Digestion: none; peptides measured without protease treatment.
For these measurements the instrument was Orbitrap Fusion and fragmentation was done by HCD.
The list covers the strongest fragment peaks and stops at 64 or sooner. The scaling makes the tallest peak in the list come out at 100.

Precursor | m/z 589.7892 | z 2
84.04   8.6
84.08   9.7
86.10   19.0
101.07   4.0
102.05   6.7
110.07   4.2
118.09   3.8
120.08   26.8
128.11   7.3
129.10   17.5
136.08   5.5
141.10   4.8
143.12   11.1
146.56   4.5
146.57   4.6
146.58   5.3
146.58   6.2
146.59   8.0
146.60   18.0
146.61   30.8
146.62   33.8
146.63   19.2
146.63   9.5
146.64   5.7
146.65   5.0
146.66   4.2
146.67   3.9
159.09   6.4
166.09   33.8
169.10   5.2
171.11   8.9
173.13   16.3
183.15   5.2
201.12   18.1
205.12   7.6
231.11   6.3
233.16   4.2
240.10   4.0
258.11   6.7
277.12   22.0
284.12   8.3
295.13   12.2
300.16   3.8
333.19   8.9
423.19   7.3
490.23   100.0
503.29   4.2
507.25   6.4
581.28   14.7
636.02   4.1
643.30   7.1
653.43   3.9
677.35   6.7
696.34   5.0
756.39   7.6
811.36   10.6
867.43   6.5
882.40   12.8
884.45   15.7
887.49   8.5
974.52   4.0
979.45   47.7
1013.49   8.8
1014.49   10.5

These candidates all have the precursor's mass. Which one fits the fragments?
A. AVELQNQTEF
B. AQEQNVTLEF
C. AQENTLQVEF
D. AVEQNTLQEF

AVEQNTLQEF, choice D. Matched fragment ions of the b and y series: 6 for A, 4 for B, 4 for C and 9 for D.

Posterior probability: 0.99
Assigned peaks:
| m/z | ion |
|---|---|
| 84.04 | immonium E-H2O |
| 86.10 | immonium L/I |
| 101.07 | immonium Q |
| 102.05 | immonium E |
| 120.08 | immonium F |
| 143.12 | a2 |
| 166.09 | y1 |
| 171.11 | b2 |
| 277.12 | y2-H2O |
| 295.13 | y2 |
| 300.16 | b3 |
| 423.19 | y3 |
| 643.30 | b6 |
| 756.39 | b7 |
| 867.43 | b8-NH3 |
| 884.45 | b8 |
| 1013.49 | b9 |
| 1014.49 | b9 isotope |